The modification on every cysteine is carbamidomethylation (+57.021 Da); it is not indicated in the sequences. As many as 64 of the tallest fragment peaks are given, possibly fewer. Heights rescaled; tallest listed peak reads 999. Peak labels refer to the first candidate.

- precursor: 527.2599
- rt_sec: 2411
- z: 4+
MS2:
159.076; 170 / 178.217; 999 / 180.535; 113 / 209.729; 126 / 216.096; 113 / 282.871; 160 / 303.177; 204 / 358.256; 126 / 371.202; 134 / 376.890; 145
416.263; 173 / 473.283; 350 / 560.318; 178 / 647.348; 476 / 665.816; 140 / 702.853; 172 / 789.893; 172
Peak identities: y2 +QR = 303.18 | y3 +L = 416.26 | y4 +G = 473.28 | y5 +S = 560.32 | y6 +S = 647.35 | b2 +SA = 159.08 | b3 +G = 216.10 | b13^2+ = 665.82 | internal-GAK[GG] = 371.20
Candidate: SAGAK[GG]SSGGREDLESSGLQR
Confidence: highly likely
Alternatives: none
Matched intensity: 49% | Backbone bonds with an ion: 8 of 19 | Source protein: Jupiter microtubule associated homolog 1 (JPT1, Q9UK76) | Neutral mass: 2105.010 Da | Residues whose order the peaks leave open: S1-A2, A4-L13, Q19-R20

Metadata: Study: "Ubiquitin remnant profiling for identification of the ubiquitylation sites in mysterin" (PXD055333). The sample analysed here came from Homo sapiens. Experimental condition: strain: HEK293T; material: cells; extract: K-ε-GG ubiquitin remnant peptide enrichment. The digestion used trypsin. MS2 spectra: HCD, acquired on Orbitrap Fusion Lumos.